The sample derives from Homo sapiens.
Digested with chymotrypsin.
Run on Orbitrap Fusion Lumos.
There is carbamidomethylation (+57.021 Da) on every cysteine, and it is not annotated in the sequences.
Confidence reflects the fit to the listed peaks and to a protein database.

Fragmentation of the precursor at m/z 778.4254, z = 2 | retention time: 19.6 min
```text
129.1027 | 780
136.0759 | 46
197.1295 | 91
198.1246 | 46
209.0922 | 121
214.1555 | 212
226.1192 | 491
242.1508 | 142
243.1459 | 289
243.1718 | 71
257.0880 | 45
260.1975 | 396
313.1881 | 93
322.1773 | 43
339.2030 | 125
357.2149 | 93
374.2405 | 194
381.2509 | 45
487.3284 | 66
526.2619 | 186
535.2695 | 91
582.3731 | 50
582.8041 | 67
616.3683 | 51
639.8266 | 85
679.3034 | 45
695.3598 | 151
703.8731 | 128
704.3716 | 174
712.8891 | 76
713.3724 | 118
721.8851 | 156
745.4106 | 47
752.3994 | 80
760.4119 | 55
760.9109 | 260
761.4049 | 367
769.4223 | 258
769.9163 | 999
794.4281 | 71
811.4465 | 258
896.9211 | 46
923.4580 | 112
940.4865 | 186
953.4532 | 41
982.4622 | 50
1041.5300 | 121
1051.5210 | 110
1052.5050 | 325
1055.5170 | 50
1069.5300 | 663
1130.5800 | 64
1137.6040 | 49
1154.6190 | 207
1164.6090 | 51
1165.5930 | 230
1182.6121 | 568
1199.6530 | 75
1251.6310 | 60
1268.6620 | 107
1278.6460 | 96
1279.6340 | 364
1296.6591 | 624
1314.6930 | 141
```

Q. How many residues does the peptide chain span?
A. Number of residues: 13.

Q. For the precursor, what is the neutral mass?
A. The calculation (m/z − 1.00728) × 2 returns 1554.836 Da.

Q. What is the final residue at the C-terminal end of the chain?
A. The residue is leucine or isoleucine (L/I).

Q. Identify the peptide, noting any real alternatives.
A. QLAIRNDEELNKL (high)

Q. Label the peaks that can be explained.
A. 260.20 -> y2 +KL | 374.24 -> y3 +N | 487.33 -> y4 +L | 616.37 -> y5 +E | 745.41 -> y6 +E | 1130.58 -> y9 +RND | 1314.69 -> y11 +AI | 242.15 -> b2 +QL | 313.19 -> b3 +A | 582.37 -> b5 +IR | 811.45 -> b7 +ND | 940.49 -> b8 +E | 1069.53 -> b9 +E | 535.27 -> b9++ | 1182.61 -> b10 +L | 1296.66 -> b11 +N | 243.17 -> y2-NH3 | 357.21 -> y3-NH3 | 923.46 -> b8-NH3 | 1051.52 -> b9-H2O | 1052.51 -> b9-NH3 | 526.26 -> b9-H2O++ | 1164.61 -> b10-H2O | 1165.59 -> b10-NH3 | 582.80 -> b10-H2O++ | 1278.65 -> b11-H2O | 1279.63 -> b11-NH3 | 639.83 -> b11-H2O++ | 703.87 -> b12-H2O++ | 704.37 -> b12-NH3++ | 214.16 -> a2 | 1041.53 -> a9 | 1154.62 -> a10 | 1268.66 -> a11 | 769.42 -> parent-H2O++ | 769.92 -> parent-NH3++ | 243.15 -> internal-NK

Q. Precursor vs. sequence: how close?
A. Expected m/z 778.4256; deviation -0.2 ppm.

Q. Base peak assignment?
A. m/z 769.9163 is identified as parent-NH3++, representing the whole peptide after loss of ammonia.

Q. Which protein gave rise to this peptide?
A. Histone H2A type 1-A (H2AC1, Q96QV6), residues 85 to 97; it is shared, with other genes numbering 11.

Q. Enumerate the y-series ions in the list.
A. y2, y3, y4, y5, y6, y9 and y11.